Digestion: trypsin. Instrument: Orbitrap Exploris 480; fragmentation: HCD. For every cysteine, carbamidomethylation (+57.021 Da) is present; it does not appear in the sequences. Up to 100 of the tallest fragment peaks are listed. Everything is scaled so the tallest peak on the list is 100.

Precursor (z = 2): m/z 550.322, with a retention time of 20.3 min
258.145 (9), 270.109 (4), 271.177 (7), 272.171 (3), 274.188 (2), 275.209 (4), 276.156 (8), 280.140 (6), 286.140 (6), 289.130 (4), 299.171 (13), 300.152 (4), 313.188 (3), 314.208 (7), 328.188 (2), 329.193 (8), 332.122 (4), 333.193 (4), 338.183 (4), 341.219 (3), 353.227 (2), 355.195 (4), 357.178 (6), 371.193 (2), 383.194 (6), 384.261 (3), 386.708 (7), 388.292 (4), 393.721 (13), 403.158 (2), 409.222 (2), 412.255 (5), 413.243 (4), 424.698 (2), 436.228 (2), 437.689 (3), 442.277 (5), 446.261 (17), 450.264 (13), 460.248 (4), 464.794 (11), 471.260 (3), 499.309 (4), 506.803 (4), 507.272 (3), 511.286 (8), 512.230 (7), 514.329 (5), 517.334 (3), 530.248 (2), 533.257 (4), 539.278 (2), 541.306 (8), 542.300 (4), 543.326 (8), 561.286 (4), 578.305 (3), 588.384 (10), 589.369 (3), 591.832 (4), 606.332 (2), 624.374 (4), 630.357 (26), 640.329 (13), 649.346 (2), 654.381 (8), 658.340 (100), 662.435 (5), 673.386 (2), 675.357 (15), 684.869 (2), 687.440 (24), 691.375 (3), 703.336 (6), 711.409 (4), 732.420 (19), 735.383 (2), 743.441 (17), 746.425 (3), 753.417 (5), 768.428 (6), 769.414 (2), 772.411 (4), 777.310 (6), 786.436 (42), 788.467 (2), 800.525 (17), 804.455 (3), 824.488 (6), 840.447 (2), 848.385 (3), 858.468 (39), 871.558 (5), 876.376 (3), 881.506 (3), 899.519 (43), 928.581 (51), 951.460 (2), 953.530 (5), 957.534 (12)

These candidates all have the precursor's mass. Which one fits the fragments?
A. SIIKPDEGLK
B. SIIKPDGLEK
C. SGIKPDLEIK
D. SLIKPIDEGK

Candidate B: SIIKPDGLEK. Matching b and y ions: 12 for A, 14 for B, 5 for C and 9 for D.

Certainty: 0.99
Peaks accounted for:
258.15,y2-18
270.11,int PDG
276.16,y2
286.14,int DGL
314.21,b3
383.19,int PDGL
393.72,y7(2+)
446.26,y4
450.26,y8(2+)
506.80,y9(2+)
561.29,y5
640.33,y6-18
654.38,b6
658.34,y6
711.41,b7
768.43,y7-18
769.41,y7-17
786.44,y7
824.49,b8
881.51,y8-18
899.52,y8
953.53,b9